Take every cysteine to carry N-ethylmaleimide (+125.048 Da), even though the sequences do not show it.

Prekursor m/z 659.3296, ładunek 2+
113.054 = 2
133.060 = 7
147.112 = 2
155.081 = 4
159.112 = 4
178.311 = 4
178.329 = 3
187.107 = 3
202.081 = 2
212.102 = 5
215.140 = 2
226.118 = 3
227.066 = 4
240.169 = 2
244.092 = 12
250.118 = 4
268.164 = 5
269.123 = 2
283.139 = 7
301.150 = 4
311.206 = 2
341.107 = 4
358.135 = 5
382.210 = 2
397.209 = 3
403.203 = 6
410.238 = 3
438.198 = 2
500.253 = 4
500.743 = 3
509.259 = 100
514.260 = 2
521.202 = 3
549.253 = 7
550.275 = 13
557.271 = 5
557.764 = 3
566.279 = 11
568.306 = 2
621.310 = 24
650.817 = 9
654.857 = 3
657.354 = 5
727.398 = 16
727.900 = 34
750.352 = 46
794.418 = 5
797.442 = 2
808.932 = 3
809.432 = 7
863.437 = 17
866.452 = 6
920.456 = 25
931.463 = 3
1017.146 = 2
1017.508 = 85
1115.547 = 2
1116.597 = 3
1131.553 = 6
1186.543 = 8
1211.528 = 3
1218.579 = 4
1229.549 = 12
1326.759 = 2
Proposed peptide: VSNPGIEAFNNR (prob. 0.99)
Formula: C56H88N18O19
Precursor mass error: -2.0 ppm
Bonds covered: 9 of 11
Neutral mass: 1316.645 Da
Order not shown by the fragments: N10-R12
Labelled peaks: int. PG at 155.081; a2 at 159.112; b2 at 187.107; int. SN at 202.081; int. NP at 212.102; int. PGI at 268.164; int. NPG at 269.123; b3-H2O at 283.139; b3 at 301.150; int. NPGI at 382.210; int. PGIE at 397.209; y3 at 403.203; b5-NH3 at 438.198; y9-H2O(2+) at 500.253; y9-NH3(2+) at 500.743; y9(2+) at 509.259; y4 at 550.275; y10-H2O(2+) at 557.271; y10-NH3(2+) at 557.764; y10(2+) at 566.279; b6 at 568.306; y5 at 621.310; parent-NH3(2+) at 650.817; y6 at 750.352; y7 at 863.437; y8 at 920.456; y9 at 1017.508; y10 at 1131.553; y11 at 1218.579

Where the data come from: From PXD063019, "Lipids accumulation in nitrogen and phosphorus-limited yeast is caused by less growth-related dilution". The study covers Yarrowia lipolytica and Rhodotorula toruloides. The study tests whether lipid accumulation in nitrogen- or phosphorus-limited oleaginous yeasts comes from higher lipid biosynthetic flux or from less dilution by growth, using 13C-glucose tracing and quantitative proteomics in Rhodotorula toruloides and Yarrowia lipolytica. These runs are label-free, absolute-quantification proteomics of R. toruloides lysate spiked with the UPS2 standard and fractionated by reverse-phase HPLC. Digestion enzyme: trypsin. The data were collected using HCD fragmentation.